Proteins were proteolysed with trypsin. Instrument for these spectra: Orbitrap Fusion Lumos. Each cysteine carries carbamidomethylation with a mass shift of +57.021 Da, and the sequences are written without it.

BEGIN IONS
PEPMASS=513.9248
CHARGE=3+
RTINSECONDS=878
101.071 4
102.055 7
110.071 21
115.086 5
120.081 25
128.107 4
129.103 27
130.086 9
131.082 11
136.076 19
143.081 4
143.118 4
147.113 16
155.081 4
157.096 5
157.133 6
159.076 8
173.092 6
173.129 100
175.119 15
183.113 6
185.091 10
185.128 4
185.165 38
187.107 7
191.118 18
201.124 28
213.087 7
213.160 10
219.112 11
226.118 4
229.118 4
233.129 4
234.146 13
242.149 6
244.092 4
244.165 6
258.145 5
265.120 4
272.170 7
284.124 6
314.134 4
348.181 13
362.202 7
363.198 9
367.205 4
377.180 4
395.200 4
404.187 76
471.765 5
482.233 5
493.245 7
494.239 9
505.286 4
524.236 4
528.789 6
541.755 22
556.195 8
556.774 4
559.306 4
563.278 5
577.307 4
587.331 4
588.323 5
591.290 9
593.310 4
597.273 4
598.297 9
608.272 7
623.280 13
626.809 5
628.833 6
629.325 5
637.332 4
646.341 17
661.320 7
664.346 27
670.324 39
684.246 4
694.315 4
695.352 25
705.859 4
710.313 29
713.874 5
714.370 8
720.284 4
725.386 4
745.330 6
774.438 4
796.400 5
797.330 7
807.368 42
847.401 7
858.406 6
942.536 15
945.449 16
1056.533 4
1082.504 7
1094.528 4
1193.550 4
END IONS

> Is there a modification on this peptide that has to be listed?
The answer is no.

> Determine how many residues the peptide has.
Residues: 14.

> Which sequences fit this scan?
SISAVHSIHDMSQK
Confidence: very strong
Lower-ranked matches: none

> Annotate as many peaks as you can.
  101.071 imm Q
  110.071 imm H
  129.103 y1-H2O
  130.086 y1-NH3
  147.113 y1
  173.092 y3-NH3++
  173.129 a2
  183.113 b2-H2O
  201.124 b2
  258.145 y2-NH3
  362.202 y3
  493.245 y4
  541.755 y9++
  577.307 b6-H2O
  591.290 y10++
  608.272 y5
  626.809 y11++
  661.320 y12-H2O++
  664.346 b7-H2O
  670.324 y12++
  745.330 y6
  858.406 y7
  945.449 y8
  1082.504 y9

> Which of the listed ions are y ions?
y1, y3, y4, y5, y6, y7, y8, y9, y10, y11 and y12.